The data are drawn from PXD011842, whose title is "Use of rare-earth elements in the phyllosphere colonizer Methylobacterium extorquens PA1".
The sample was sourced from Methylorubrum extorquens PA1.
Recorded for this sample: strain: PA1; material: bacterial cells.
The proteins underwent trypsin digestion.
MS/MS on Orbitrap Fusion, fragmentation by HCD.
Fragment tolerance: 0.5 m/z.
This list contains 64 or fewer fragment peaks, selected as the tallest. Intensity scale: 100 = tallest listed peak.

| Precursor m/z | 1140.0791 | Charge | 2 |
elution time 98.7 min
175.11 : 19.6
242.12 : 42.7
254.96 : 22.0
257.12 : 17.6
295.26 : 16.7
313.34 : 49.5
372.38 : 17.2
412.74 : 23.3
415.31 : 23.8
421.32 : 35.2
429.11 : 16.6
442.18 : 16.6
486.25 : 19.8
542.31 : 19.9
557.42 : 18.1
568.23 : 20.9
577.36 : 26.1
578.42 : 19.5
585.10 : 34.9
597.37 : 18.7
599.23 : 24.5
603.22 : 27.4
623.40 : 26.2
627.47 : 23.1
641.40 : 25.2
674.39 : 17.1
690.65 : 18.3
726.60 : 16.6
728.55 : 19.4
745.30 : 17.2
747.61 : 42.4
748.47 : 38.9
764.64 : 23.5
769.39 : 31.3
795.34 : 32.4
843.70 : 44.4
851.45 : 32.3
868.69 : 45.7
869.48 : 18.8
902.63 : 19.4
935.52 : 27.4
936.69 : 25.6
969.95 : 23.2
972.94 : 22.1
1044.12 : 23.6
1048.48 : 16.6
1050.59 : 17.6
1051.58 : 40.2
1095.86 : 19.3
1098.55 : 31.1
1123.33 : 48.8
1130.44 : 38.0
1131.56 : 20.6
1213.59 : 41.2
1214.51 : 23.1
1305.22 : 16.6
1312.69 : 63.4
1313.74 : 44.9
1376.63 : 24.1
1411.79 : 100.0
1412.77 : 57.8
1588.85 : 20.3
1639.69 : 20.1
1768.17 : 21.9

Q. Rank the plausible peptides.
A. ALGVGDGAQVVVYDGMGLFSAPR 99%

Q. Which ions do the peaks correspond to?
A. y1 +R (175.11), y5 (577.36), y7 +GL (747.61), y9 +GM (935.52), y10 +D (1050.59), y11 +Y (1213.59), y12 +V (1312.69), y13 +V (1411.79), y19++ (969.95), b3 +ALG (242.12), b8 (641.40), b9 +Q (769.39), b10 +V (868.69), b8-H2O (623.40), b10-NH3 (851.45), a7 (542.31), y11 isotope (1214.51), y12 isotope (1313.74), y13 isotope (1412.77)

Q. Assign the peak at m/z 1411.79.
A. For m/z 1411.79, the assignment is y13: the last 13 residues (VVYDGMGLFSAPR), charge 1+.

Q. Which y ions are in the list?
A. y1, y5, y7, y9, y10, y11, y12, y13 and y19.

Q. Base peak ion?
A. m/z 1411.79 is identified as y13, representing the last 13 residues (VVYDGMGLFSAPR), charge 1+.